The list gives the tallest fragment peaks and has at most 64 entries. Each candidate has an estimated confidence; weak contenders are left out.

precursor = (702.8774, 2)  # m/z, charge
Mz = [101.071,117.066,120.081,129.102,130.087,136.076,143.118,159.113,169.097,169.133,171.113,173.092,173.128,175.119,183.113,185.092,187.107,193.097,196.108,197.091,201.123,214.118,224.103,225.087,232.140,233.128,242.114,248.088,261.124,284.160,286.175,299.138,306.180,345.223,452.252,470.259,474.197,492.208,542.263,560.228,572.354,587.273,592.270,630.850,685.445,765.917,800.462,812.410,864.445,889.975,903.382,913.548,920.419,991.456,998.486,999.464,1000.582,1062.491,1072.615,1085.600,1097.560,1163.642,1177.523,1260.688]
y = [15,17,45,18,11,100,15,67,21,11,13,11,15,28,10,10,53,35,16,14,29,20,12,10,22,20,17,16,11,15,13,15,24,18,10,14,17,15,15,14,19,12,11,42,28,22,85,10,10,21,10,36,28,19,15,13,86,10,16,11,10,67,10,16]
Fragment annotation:
175.119: y1
232.140: y2
345.223: y3
572.354: y5
800.462: y7
913.548: y8
1000.582: y9
1163.642: y10
1260.688: y11
630.850: y11^2
242.114: b2
492.208: b4
224.103: b2-H2O
474.197: b4-H2O
117.066: a1
214.118: a2
143.118: int. LG-CO
171.113: int. LG
173.128: int. SI-CO
183.113: int. SI-H2O
201.123: int. SI
233.128: int. PY-CO
261.124: int. PY
136.076: imm. Y
Proposed sequence: (cam)-SPYSIDLNLLGR
Certainty: very likely
Competing matches: none in contention
Modifications: carbamidomethylation on the N-terminus
Molecular formula: C62H101N17O20
Calculated mass: 1403.7409 Da
Backbone bonds with an ion: 9 of 11
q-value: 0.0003
Order not fixed by the main ion series: D6-L7, N8-L9

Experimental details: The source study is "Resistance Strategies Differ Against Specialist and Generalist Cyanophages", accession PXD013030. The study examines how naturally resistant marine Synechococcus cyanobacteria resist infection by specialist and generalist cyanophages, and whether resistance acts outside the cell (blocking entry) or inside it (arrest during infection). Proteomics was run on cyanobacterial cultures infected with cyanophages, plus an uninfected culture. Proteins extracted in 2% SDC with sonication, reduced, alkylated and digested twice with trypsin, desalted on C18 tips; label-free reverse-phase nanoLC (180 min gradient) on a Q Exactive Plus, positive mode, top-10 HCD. Sample conditions: organism: Synechococcus; treatment: cyanophage infection. The peptides come from proteins digested with trypsin. Fragmentation type: HCD.